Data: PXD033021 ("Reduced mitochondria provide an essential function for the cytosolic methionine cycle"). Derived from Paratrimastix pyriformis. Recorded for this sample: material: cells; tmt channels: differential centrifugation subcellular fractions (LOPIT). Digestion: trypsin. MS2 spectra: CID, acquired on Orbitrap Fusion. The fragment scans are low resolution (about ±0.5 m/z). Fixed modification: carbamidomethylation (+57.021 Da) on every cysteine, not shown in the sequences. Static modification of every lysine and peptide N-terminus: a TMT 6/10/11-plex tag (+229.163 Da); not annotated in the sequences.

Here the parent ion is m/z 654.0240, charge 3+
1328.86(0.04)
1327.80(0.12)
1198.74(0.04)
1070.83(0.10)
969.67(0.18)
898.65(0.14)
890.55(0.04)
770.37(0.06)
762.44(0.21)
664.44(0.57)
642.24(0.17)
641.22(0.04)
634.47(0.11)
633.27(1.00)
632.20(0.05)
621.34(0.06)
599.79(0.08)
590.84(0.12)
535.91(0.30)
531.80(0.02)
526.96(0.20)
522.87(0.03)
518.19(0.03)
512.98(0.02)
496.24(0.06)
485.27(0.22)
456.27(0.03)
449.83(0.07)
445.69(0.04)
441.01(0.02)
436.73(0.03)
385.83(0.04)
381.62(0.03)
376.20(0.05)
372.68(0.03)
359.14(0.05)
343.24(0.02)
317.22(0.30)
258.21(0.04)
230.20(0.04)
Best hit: IIANEQATQEPCK, very high, 99%
Mods: only the fixed ones | Elemental formula: C78[13C]8H144N20[15N]2O27S | Precursor mass error: +0.0 ppm | Intensity explained: 87% | Bond coverage: 9 of 12 | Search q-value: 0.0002 | From protein: Synaptobrevin (PAPYR_9083, A0ABQ8U978) | Residues: 42-54 | Stretches of unproven order: A3-E5, P11-C12
What each peak is:
1328.86(0.04) "b10+ isotope"
1327.80(0.12) "b10+"
1198.74(0.04) "b9+"
1070.83(0.10) "b8+"
969.67(0.18) "b7+"
898.65(0.14) "b6+"
890.55(0.04) "y5+"
770.37(0.06) "b5+"
762.44(0.21) "y4+"
664.44(0.57) "b10++"
642.24(0.17) "n/a"
641.22(0.04) "n/a"
634.47(0.11) "y3+ isotope"
633.27(1.00) "y3+"
632.20(0.05) "n/a"
621.34(0.06) "n/a"
599.79(0.08) "b9++"
590.84(0.12) "b9-H2O++"
535.91(0.30) "b8++"
531.80(0.02) "y7++"
526.96(0.20) "b8-H2O++"
522.87(0.03) "y7-H2O++"
518.19(0.03) "n/a"
512.98(0.02) "n/a"
496.24(0.06) "y6++"
485.27(0.22) "b7++"
456.27(0.03) "b2+"
449.83(0.07) "b6++"
445.69(0.04) "y5++"
441.01(0.02) "n/a"
436.73(0.03) "n/a"
385.83(0.04) "n/a"
381.62(0.03) "n/a"
376.20(0.05) "y1+"
372.68(0.03) "n/a"
359.14(0.05) "n/a"
343.24(0.02) "b1+"
317.22(0.30) "y3++"
258.21(0.04) "n/a"
230.20(0.04) "n/a"